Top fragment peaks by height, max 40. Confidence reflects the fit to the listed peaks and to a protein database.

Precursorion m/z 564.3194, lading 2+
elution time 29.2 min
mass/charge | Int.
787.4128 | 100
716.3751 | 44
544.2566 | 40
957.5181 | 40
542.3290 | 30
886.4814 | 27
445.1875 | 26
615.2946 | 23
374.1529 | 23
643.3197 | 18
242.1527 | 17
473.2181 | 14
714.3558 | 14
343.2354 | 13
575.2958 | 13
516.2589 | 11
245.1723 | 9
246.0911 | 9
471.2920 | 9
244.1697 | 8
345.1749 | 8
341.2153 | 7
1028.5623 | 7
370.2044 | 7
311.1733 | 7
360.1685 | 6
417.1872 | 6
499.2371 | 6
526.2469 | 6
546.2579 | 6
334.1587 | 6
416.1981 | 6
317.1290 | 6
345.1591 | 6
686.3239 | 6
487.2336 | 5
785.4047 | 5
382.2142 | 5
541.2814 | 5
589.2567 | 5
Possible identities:
#1 VAAVAC[Propionamide]AQVPK, probability 99%
Modified residues: propionamide on C6
Error: +6.5 ppm
Matched intensity: 62%
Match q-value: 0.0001
Annotation: b(3) = 242.15 | y(2) = 244.17 | int(AC[Propionamide]) = 246.09 | int(AC[Propionamide]A) = 317.13 | b(4) = 341.22 | y(3) = 343.24 | int(VAC[Propionamide]) = 345.16 | int(AVAC[Propionamide]) = 416.20 | int(AC[Propionamide]AQ) = 445.19 | y(4) = 471.29 | int(C[Propionamide]AQV) = 473.22 | y(5) = 542.33 | y(6) = 716.38 | b(8) = 785.40 | y(7) = 787.41 | y(8) = 886.48 | y(9) = 957.52 | y(10) = 1028.56

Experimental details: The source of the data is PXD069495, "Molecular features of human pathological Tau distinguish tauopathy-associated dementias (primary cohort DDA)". The origin of the sample is Homo sapiens. Conditions of this sample: material: cerebral cortex; clinical group: Alzheimer disease; extract: sarkosyl-insoluble fraction. Digestion was done with trypsin. Instrument: timsTOF Pro.